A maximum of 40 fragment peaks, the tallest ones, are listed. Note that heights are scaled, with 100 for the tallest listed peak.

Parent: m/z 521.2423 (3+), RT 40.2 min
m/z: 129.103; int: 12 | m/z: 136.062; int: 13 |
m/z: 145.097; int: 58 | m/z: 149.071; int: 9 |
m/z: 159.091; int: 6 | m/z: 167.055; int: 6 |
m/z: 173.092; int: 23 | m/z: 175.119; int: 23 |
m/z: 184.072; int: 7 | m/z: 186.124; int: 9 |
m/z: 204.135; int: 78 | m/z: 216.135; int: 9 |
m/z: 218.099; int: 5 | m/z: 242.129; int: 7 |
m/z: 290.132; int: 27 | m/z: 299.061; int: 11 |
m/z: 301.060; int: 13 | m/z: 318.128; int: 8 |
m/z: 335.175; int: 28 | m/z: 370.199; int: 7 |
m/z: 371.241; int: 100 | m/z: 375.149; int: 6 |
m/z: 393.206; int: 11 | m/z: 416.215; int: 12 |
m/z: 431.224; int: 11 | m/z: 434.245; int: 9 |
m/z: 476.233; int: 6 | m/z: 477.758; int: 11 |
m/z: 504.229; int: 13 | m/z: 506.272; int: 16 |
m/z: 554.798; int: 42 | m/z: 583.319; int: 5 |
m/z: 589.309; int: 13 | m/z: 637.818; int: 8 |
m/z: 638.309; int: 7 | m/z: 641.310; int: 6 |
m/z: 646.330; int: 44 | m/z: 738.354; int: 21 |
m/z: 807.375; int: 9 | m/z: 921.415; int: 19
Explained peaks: 145.097 -> a(2) | 173.092 -> b(2) | 175.119 -> y(1) | 186.124 -> y(3)++ | 371.241 -> y(3) | 434.245 -> y(8)++ | 477.758 -> y(9)++ | 506.272 -> y(10)++ | 554.798 -> y(11)++ | 583.319 -> y(5) | 589.309 -> y(12)-H3PO4++ | 646.330 -> y(13)-H3PO4++
Candidate sequences:
1. TANS[Phospho]PGSGARPDPVR (confidence 99%)
Monoisotopic mass: 1560.7046 Da; Bond coverage: 8 of 14; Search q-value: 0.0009; Protein: Probable ATP-dependent RNA helicase DDX10 (DDX10, Q13206); Measured neutral mass: 1560.705 Da; Order not fixed by the main ion series: T1-A2, N3-S4, G8-R10, P11-D12, P13-V14

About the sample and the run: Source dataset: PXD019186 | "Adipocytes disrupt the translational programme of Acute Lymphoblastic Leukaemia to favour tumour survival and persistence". Species: Homo sapiens. The study asks how bone marrow adipocytes change the signalling of acute lymphoblastic leukaemia cells. Nalm-6 cells were co-cultured with 3T3-L1 adipocytes or pre-adipocytes for 24 or 72 h, then profiled by label-free phosphoproteomics. There were two biological replicates per condition, each injected twice. The sample: strain: Nalm-6; material: leukaemia cells isolated from co-culture; health: acute lymphoblastic leukaemia; medium: RPMI 1640 with 10% FBS; extract: phosphopeptides (TiO2 enrichment). For digestion, trypsin was used. Acquisition: HCD on Q Exactive.